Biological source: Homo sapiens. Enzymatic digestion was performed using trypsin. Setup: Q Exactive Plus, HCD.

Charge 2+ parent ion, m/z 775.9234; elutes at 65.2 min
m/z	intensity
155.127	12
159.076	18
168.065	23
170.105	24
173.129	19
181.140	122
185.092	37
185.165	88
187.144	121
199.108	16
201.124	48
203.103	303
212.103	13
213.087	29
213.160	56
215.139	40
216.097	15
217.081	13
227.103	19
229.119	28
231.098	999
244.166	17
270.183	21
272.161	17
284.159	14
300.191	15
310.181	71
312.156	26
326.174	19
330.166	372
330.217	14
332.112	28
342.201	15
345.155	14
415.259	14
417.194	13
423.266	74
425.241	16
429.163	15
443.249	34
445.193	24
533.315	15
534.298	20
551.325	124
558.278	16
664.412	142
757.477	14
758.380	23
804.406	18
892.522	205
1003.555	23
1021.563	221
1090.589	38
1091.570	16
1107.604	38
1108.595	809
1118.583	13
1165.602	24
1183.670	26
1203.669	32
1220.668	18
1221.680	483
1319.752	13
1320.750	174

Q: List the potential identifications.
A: TEVLSEDLLQIER(+6), probability 99%

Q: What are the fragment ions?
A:
y1: 181.140
y2: 310.181
y3: 423.266
y4: 551.325
y5: 664.412
y7: 892.522
y8: 1021.563
y9: 1108.595
y10: 1221.680
y11: 1320.750
b2: 231.098
b3: 330.166
b4: 443.249
y4-18: 533.315
y4-17: 534.298
y8-18: 1003.555
y9-18: 1090.589
y9-17: 1091.570
y10-18: 1203.669
b2-18: 213.087
b3-18: 312.156
b4-18: 425.241
a2: 203.103
a4: 415.259
LS-28 internal: 173.129
VL-28 internal: 185.165
LS internal: 201.124
VL internal: 213.160
SE internal: 217.081
EV internal: 229.119
VLS internal: 300.191
SED internal: 332.112
EVL internal: 342.201
LSED internal: 445.193

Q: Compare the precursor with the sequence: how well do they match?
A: Using the theoretical m/z of 775.9220, one obtains an error of +1.8 ppm.

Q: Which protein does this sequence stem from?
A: Rho GTPase-activating protein 17 (ARHGAP17, Q68EM7), residues 22 to 34.

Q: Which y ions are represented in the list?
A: y1, y2, y3, y4, y5, y7, y8, y9, y10 and y11.